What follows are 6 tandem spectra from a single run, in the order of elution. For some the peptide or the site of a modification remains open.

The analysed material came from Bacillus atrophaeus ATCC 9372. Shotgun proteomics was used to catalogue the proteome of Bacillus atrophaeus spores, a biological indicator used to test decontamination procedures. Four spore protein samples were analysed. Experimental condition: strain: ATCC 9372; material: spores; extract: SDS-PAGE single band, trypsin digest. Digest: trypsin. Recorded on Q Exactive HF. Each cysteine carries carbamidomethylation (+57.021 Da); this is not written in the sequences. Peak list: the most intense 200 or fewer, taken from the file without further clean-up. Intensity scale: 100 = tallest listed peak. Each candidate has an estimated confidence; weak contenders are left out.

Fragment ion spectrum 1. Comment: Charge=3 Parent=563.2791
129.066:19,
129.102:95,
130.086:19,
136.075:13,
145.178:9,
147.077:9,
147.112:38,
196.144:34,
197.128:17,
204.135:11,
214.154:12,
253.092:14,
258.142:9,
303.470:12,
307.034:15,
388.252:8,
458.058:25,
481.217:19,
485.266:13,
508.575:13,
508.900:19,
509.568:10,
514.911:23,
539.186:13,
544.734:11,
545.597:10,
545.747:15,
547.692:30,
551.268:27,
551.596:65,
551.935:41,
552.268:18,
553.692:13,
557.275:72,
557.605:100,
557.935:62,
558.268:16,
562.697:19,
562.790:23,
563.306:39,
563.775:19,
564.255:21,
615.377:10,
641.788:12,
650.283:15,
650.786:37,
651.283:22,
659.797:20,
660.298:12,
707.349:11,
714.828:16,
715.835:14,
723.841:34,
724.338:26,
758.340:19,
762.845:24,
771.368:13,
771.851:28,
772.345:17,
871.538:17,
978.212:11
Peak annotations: 129.102 = y1-H2O, 130.086 = y1-NH3, 136.075 = Y immonium, 147.112 = y1, 214.154 = a2, 481.217 = y8++, 545.747 = y9++, 557.275 = p-H2O+++, 557.605 = p-NH3+++, 557.935 = p-NH3+++ 13C, 558.268 = p-NH3+++ 13C2, 650.786 = y11-H2O++, 651.283 = y11-H2O++ 13C, 659.797 = y11++, 660.298 = y11++ 13C, 714.828 = y12-H2O++, 723.841 = y12++, 724.338 = y12++ 13C, 758.340 = y6-H2O, 762.845 = b13-NH3++, 771.368 = b13++
Proposed peptides:
  QIKVEEGQSVYIEK and a calcium ion in place of two protons (+37.947 Da), position not fixed by the fragments 40%

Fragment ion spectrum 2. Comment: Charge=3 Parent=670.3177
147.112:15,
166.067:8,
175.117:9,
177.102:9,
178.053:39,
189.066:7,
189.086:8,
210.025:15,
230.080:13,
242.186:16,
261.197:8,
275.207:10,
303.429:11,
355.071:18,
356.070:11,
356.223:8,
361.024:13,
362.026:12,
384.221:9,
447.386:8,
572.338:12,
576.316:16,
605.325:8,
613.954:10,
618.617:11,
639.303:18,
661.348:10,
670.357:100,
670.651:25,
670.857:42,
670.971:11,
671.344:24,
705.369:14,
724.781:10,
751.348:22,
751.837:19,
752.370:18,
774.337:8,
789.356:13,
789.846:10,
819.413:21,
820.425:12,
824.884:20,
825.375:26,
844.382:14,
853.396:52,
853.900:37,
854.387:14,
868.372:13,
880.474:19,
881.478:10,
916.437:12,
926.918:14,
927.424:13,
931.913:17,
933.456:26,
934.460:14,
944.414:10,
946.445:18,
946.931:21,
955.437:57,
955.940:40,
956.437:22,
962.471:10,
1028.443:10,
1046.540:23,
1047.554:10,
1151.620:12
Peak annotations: 147.112 = y1, 275.207 = y2, 384.221 = int. SKPA, 572.338 = y5, 751.348 = y15++, 824.884 = y16++, 844.382 = y17-H2O++, 853.396 = y17++, 853.900 = y17++ 13C, 926.918 = y18++, 927.424 = y18++ 13C, 931.913 = b19++, 946.931 = y19-NH3++, 955.437 = y19++, 955.940 = y19++ 13C, 956.437 = y19++ 13C2
Proposed peptides:
  VGFGFAAGGSEFGSKPAEKK, carrying a calcium ion in place of two protons (+37.947 Da) at an undetermined site 40%

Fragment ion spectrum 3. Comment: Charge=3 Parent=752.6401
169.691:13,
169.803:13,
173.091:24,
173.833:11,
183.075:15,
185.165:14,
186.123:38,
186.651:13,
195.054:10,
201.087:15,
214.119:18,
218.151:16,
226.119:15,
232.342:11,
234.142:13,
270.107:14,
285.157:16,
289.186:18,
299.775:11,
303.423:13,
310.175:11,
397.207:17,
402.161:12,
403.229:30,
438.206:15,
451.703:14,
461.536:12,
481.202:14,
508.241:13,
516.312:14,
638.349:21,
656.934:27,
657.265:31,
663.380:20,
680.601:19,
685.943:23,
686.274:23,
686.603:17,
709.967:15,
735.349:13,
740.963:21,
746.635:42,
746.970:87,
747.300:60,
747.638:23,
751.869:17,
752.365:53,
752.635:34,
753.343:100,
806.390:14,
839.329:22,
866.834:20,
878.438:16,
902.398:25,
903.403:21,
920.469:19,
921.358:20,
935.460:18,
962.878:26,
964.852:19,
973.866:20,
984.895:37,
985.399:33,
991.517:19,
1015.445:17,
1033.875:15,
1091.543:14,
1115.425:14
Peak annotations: 173.091 = a2, 183.075 = b2-H2O, 201.087 = b2, 270.107 = b3-H2O, 310.175 = y2, 397.207 = y3, 508.241 = y4-NH3, 656.934 = y16+++, 657.265 = y16+++ 13C, 685.943 = y17+++, 686.274 = y17+++ 13C, 686.603 = y17+++ 13C2, 746.635 = p-H2O+++, 746.970 = p-NH3+++, 747.300 = p-NH3+++ 13C, 747.638 = p-NH3+++ 13C2, 752.635 = p+++, 839.329 = y6, 921.358 = b16-H2O++, 964.852 = b17-H2O++, 973.866 = b17++, 984.895 = y16++, 985.399 = y16++ 13C
Proposed peptides:
  EASPGHFVMCTEAEFQSYK plus a calcium ion in place of two protons (+37.947 Da), site not determined 40%

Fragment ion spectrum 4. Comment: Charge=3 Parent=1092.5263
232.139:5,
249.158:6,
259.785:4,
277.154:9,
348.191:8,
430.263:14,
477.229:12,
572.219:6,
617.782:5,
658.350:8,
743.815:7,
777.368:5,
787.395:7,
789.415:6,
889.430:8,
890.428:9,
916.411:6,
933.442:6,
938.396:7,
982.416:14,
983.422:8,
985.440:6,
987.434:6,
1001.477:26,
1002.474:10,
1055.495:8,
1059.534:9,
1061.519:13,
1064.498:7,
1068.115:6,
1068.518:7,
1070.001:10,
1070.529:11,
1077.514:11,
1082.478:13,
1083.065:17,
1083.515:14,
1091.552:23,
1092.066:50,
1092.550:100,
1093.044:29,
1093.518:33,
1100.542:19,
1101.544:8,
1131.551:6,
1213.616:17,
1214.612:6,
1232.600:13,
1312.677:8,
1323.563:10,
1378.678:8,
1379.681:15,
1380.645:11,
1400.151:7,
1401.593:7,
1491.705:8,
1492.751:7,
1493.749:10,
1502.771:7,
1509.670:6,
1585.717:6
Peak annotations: 249.158 = a2, 277.154 = b2, 348.191 = b3, 430.263 = y4, 477.229 = b4, 658.350 = y6, 787.395 = y7, 1001.477 = y9, 1002.474 = y9 13C, 1083.515 = y10-NH3, 1100.542 = y10, 1101.544 = y10 13C, 1213.616 = y11, 1214.612 = y11 13C
Proposed peptides:
  YIAEPPSSAFESGGDYQYVLVDVENNPSVK with an M+1 precursor 85%
Modified residues: none
Elemental formula: C147H216N34O51
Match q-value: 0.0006
Protein match: Lipoprotein (BATR1942_09275, A0ABN3ZA50)

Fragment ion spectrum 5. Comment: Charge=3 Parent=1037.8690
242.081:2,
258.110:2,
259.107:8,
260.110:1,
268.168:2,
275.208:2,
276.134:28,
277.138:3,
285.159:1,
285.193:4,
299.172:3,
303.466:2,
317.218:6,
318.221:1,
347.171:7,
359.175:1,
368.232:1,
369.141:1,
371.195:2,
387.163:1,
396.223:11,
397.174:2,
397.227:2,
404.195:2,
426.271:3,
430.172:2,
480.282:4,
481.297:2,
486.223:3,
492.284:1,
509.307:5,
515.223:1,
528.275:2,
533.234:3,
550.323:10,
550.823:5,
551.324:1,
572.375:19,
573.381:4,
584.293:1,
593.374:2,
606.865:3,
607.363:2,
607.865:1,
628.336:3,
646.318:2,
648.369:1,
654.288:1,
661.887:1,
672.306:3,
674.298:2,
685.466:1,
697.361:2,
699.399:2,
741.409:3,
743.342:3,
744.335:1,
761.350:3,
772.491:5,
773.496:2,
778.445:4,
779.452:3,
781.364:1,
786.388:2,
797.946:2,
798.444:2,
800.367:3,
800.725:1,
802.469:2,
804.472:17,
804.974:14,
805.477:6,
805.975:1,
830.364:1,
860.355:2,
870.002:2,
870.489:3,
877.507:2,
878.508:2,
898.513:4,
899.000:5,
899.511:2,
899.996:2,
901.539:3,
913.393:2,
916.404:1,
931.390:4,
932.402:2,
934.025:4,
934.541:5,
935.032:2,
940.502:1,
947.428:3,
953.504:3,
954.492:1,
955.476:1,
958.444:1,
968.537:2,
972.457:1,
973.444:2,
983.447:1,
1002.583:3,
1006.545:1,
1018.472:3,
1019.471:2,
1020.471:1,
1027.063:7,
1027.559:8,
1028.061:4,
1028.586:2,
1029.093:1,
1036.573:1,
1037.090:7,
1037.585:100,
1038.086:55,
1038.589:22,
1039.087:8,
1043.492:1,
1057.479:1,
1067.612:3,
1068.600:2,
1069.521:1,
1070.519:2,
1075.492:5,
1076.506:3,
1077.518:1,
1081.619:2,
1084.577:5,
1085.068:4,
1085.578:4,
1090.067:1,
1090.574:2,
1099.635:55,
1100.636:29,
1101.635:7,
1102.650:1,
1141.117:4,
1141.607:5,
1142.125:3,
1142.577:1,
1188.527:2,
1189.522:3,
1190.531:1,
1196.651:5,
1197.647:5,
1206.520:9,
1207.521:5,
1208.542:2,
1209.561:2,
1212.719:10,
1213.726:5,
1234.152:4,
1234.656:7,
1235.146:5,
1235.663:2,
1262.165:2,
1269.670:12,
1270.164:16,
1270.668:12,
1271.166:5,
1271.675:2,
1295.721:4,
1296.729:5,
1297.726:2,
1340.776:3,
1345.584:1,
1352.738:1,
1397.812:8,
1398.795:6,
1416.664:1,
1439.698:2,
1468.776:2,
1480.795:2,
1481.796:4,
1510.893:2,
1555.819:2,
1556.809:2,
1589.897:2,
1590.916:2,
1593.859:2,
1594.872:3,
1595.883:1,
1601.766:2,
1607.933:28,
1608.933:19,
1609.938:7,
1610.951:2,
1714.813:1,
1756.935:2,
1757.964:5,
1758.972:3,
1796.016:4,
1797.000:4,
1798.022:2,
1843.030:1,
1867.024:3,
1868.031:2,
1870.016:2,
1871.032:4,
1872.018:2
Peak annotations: no assignments
Proposed peptides: not identified

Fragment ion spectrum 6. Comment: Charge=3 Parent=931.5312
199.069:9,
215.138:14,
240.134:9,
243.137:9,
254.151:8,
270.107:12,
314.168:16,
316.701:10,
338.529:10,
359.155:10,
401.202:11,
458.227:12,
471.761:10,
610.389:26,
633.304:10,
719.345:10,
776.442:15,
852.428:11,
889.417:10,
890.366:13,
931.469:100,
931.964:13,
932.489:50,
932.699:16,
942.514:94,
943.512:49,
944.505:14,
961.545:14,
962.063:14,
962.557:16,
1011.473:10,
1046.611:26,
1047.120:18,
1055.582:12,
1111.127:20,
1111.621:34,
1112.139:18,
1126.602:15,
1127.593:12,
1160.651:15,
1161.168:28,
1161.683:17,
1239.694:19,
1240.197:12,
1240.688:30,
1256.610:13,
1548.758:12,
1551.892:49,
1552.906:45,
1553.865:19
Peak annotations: 314.168 = b3, 359.155 = int. AESA, 401.202 = b4, 471.761 = y8++, 610.389 = int. PSKLAI, 633.304 = y5, 776.442 = y14++, 852.428 = b9-H2O, 942.514 = y8, 943.512 = y8 13C, 961.545 = y18++, 1046.611 = y20++, 1047.120 = y20++ 13C, 1055.582 = y9, 1111.127 = y21++, 1111.621 = y21++ 13C, 1160.651 = y22++, 1239.694 = y24++, 1240.197 = y24++ 13C, 1240.688 = b13, 1551.892 = y14, 1552.906 = y14 13C
Proposed peptides:
  IAESAVEGIGLSIPSKLAIPVIEDLEK with an M+1 precursor 90%
Modified residues: none
Elemental formula: C126H215N29O41
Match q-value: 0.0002
Protein match: Membrane serine protease Do (BATR1942_18270, A0ABN3ZEK9)